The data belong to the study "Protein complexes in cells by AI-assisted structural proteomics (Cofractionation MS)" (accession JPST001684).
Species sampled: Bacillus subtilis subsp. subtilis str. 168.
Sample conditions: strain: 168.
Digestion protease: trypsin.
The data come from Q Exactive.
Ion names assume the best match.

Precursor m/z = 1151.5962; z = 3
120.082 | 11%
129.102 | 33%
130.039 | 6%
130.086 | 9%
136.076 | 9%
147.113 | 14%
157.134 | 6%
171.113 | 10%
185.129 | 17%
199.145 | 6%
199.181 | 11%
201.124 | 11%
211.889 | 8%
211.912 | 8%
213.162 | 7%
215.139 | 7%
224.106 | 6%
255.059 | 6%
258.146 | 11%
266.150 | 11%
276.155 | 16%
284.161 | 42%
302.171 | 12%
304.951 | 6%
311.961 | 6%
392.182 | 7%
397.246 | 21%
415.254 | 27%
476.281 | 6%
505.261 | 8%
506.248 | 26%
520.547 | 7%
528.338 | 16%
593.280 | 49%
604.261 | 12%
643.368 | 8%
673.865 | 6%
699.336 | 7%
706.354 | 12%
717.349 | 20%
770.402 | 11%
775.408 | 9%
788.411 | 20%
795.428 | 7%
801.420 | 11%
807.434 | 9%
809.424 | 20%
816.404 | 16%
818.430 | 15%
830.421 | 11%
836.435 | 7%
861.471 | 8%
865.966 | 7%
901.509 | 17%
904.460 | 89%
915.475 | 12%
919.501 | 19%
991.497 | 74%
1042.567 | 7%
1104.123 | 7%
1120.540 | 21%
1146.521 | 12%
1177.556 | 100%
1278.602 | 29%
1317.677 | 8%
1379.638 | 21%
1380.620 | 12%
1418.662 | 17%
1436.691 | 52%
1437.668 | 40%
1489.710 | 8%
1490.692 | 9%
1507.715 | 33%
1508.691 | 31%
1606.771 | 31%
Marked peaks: y1 +K at 147.113, y2 +E at 276.155, y4 +TE at 506.248, y5 +S at 593.280, y6 +L at 706.354, y8 +PT at 904.460, y9 +S at 991.497, y10 +E at 1120.540, y11 +G at 1177.556, y12 +T at 1278.602, y13 +T at 1379.638, y14 +G at 1436.691, y15 +A at 1507.715, y16 +V at 1606.771, b2 +LS at 201.124, b3 +T at 302.171, b4 +L at 415.254, b5 +I at 528.338, b6 +D at 643.368, b8 +YL at 919.501, y1-H2O at 129.102, y1-NH3 at 130.086, y2-H2O at 258.146, y14-H2O at 1418.662, y15-H2O at 1489.710, y15-NH3 at 1490.692, b3-H2O at 284.161, b4-H2O at 397.246, b7-H2O at 788.411, b8-H2O at 901.509, b15-NH3²⁺ at 809.424, b16-NH3²⁺ at 865.966, int VA at 171.113, int VV at 199.145, int TL at 215.139, int IDY at 392.182, imm. Y at 136.076
ID: LSTLIDYLLKNGTDSLVVAGTTGESPTLSTEEK (secure, 99%)
PTMs: none; Monoisotopic mass: 3451.7821 Da; Mass error: -4.4 ppm; Share of listed intensity explained: 69%; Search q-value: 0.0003; Organism: Bacillus subtilis; Order not fixed by the main ion series: L1-S2, Y7-L8, L9-V17, P26-T27, T30-E31